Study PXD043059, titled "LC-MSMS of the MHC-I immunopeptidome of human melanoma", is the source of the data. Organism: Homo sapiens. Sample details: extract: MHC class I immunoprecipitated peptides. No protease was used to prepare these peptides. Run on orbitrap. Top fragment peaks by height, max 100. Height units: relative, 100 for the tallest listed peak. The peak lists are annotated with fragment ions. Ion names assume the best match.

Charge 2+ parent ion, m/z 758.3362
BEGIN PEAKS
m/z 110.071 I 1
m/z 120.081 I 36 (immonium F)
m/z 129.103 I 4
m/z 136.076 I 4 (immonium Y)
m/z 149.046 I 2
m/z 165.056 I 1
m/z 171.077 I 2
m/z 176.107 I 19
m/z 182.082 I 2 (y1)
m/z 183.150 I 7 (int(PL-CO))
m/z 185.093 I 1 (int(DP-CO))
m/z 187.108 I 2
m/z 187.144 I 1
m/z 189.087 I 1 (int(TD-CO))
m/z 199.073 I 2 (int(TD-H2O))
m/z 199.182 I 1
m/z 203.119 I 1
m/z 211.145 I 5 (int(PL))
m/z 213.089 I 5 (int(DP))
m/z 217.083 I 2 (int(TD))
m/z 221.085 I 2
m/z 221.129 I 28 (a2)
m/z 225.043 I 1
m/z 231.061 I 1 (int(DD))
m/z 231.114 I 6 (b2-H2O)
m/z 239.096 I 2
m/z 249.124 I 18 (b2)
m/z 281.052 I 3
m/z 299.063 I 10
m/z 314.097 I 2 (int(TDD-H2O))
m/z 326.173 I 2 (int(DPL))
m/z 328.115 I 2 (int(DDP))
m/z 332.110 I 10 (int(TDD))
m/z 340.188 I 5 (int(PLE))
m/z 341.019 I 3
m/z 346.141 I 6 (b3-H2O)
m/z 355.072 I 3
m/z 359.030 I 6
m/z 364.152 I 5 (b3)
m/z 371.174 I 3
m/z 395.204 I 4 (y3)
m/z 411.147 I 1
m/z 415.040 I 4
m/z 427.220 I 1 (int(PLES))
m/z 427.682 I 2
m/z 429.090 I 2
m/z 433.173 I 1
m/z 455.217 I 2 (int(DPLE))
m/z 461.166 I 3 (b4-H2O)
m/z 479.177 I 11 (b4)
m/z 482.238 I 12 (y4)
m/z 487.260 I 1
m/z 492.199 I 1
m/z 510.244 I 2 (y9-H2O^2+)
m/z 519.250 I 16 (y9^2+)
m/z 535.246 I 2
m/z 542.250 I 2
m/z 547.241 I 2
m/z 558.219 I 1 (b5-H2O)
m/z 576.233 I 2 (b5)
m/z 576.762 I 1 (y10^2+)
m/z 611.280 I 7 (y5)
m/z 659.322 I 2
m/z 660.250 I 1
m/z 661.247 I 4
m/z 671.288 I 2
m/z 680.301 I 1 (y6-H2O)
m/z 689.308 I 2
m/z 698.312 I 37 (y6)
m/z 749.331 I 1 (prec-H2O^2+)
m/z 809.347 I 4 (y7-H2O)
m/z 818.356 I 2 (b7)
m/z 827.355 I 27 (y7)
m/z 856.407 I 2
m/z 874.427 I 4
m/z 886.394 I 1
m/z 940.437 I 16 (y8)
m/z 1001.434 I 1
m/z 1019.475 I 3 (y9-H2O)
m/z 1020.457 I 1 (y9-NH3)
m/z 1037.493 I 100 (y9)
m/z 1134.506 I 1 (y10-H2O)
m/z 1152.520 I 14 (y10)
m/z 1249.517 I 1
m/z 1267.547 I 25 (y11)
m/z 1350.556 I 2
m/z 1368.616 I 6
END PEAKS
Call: FTDDPLESESGRY (prob. 0.99)
Mods: none | Mass error: +3.5 ppm | Bonds covered: 10 of 12 | From protein: G-protein coupled receptor-associated protein LMBRD2 (LMBRD2, Q68DH5) | Position in protein: 665-677 | Precursor neutral mass: 1514.658 Da